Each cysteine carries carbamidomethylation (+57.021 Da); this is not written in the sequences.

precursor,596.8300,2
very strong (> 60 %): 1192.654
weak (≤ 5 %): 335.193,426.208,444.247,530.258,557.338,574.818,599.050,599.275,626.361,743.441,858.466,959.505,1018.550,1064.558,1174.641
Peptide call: SRVTISVDTSK
ID confidence: 90%
Precursor mass error: -0.4 ppm
Matched intensity: 87%
Backbone bonds with an ion: 4 of 10
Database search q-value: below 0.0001
Precursor neutral mass: 1191.645 Da
Assigned peaks:
ion	m/z
y3	335.193
b5	557.338
b6-H2O	626.361
b7	743.441
b8	858.466
b9	959.505
precursor	1192.654

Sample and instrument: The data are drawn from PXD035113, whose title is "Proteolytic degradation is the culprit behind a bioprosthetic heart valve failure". Material from Homo sapiens was analysed. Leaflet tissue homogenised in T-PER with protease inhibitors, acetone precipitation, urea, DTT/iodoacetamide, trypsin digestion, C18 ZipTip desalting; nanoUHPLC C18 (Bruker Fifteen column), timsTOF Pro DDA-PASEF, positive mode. Peptides were produced with trypsin as the protease.